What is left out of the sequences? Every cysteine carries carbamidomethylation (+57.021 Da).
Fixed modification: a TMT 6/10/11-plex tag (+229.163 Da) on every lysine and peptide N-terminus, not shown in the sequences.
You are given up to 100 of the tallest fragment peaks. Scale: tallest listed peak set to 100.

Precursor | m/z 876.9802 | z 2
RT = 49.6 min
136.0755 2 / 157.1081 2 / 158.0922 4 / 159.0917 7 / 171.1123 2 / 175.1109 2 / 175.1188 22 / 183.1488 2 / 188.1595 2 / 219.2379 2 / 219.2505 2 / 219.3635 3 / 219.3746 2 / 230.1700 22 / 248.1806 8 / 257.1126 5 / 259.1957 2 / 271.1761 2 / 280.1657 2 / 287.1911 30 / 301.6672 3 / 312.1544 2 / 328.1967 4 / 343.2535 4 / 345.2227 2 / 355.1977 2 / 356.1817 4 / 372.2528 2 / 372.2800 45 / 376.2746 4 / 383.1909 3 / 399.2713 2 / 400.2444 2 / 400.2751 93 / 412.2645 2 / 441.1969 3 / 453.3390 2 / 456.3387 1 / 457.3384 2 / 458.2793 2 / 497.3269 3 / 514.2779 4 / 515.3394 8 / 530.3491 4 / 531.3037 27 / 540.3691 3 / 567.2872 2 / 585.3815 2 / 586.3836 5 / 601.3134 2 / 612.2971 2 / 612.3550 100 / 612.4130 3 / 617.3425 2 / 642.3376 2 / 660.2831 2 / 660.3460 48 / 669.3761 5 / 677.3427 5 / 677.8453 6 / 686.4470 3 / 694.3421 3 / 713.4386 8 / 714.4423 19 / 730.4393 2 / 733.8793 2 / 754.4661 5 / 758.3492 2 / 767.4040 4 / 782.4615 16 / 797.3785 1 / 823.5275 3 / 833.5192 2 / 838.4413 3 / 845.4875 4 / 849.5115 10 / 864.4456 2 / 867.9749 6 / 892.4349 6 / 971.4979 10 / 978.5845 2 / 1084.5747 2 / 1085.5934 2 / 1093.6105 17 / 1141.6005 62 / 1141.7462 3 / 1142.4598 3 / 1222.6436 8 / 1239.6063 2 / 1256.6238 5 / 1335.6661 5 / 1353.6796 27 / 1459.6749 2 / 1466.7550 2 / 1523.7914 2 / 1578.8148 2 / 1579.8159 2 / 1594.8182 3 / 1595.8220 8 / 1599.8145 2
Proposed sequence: GLPN[Deamidated]GLPVDEWGIR
Est. probability: 0.99
Elemental formula: C77[13C]4H126N19[15N]O23
Calculated mass: 1751.9409 Da
Precursor error: +2.8 ppm
Matched intensity: 76%
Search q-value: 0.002
Order not shown by the fragments: P7-V8, G12-I13
Annotated peaks:
y1+ +R: 175.1188
y3+ +GI: 345.2227
y4+ +W: 531.3037
y5+ +E: 660.3460
y8+ +PVD: 971.4979
y9+ +L: 1084.5747
y10+ +G: 1141.6005
y11+ +N[Deamidated]: 1256.6238
y12+ +P: 1353.6796
y12++: 677.3427
y13+ +L: 1466.7550
y13++: 733.8793
b1+ +G: 287.1911
b2+ +L: 400.2751
b3+ +P: 497.3269
b4+ +N[Deamidated]: 612.3550
b5+ +G: 669.3761
b6+ +L: 782.4615
b8+ +PV: 978.5845
b9+ +D: 1093.6105
b10+ +E: 1222.6436
y1-H2O+: 157.1081
y1-NH3+: 158.0922
y2-NH3+: 271.1761
y3-NH3+: 328.1967
y4-NH3+: 514.2779
y5-H2O+: 642.3376
y6-NH3+: 758.3492
y11-NH3+: 1239.6063
y12-H2O+: 1335.6661
a1+: 259.1957
a2+: 372.2800
a6+: 754.4661
precursor-H2O++: 867.9749
internal GL: 171.1123
internal PVD: 312.1544
internal LPN[Deamidated]G: 383.1909
internal PVDE: 441.1969
imm(W): 159.0917
intact tag: 230.1700
y12++ iso1: 677.8453

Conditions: Sample: Oceanidesulfovibrio marinus. Conditions of this sample: run type: fraction series; strain: CS1; material: cells. Peptides were generated by digestion with trypsin. Instrument and fragmentation method: Q Exactive Plus, HCD.